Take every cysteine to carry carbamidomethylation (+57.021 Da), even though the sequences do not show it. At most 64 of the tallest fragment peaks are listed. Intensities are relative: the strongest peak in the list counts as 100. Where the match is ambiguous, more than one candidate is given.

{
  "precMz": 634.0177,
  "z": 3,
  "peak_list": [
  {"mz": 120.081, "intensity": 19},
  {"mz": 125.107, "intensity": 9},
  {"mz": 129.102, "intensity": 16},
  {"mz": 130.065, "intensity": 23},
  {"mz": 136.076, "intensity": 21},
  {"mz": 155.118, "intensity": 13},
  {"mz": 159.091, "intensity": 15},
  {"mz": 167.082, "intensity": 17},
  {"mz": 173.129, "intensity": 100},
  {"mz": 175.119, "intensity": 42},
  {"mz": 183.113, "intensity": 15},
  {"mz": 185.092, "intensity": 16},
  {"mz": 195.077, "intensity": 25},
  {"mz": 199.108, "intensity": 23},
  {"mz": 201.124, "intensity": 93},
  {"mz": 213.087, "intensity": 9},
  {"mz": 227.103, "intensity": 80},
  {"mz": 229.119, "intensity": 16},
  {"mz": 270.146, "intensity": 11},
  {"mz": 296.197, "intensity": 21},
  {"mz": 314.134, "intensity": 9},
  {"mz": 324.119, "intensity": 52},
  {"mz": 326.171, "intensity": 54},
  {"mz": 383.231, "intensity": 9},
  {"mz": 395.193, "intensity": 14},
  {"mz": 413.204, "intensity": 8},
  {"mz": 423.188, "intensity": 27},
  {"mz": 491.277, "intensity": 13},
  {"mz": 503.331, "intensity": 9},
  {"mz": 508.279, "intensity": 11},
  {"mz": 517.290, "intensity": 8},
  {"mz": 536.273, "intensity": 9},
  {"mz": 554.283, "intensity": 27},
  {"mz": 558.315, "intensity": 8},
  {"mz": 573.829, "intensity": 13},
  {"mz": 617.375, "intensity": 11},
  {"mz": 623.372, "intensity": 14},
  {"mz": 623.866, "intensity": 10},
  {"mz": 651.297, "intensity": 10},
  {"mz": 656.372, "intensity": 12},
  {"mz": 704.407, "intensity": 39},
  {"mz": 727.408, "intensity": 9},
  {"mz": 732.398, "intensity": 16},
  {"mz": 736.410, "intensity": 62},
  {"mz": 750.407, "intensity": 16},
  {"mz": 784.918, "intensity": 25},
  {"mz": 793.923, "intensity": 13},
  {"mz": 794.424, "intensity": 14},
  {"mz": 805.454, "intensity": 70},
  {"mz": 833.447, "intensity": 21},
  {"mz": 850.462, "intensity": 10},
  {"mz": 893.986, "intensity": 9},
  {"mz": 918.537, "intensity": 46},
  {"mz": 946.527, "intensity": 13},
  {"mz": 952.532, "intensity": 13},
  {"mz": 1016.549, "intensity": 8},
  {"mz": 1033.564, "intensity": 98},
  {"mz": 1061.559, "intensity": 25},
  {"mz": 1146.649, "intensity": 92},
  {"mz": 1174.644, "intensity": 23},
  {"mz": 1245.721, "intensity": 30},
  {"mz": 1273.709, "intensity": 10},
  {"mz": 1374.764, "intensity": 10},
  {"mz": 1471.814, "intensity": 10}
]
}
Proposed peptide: LSLS(fo)PEVLDLTSNSLKR
P(correct): 90%
Runners-up: nothing close
PTMs: formylation on S4
Formula: C82H142N22O29
Calculated monoisotopic mass: 1899.0313 Da
Precursor error: -0.0 ppm
Share of listed intensity explained: 70%
Bonds covered: 14 of 16
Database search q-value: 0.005
Residues the ladder does not order: S14-K16
Peak annotations: 173.129 [a2], 1033.564 [y9], 201.124 [b2], 1146.649 [y10], 227.103 [int(PE)], 805.454 [y7], 736.410 [y13++], 326.171 [int(LS(fo)P)], 918.537 [y8], 175.119 [y1], 704.407 [y6], 1245.721 [y11], 554.283 [int(PEVLD)], 195.077 [int(S(fo)P-H2O)], 784.918 [y14-H2O++], 199.108 [int(PE-CO)], 296.197 [b3-H2O], 229.119 [int(LS(fo))], 185.092 [int(S(fo)P-CO)], 183.113 [b2-H2O], 794.424 [y14++ M+1], 793.923 [y14++], 573.829 [y10++], 508.279 [b5-H2O], 617.375 [y5], 1471.814 [y13], 1374.764 [y12], 850.462 [y15++], 893.986 [y16++], 213.087 [int(S(fo)P)], 503.331 [y4], 727.408 [y13-H2O++], 517.290 [y9++], 413.204 [int(SLS(fo)P)]

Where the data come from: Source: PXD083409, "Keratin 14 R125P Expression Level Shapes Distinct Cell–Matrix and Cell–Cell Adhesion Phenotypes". Taxonomy: Homo sapiens. Cells grown 72 h, crosslinked with DTBP, lysed in RIPA, cell bodies washed off, adhesion complexes scraped, acetone-precipitated, in-gel trypsin digested; nanoLC-MS/MS (UltiMate 3000, Q Exactive HF, 60 min gradient), Mascot/Scaffold spectral counting. Conditions of this sample: material: integrin adhesion complexes from keratinocytes; time: 72 h culture; extract: DTBP-crosslinked integrin adhesion complex isolation, in-gel trypsin digestion. The protease used was trypsin. MS instrument: Q Exactive HF.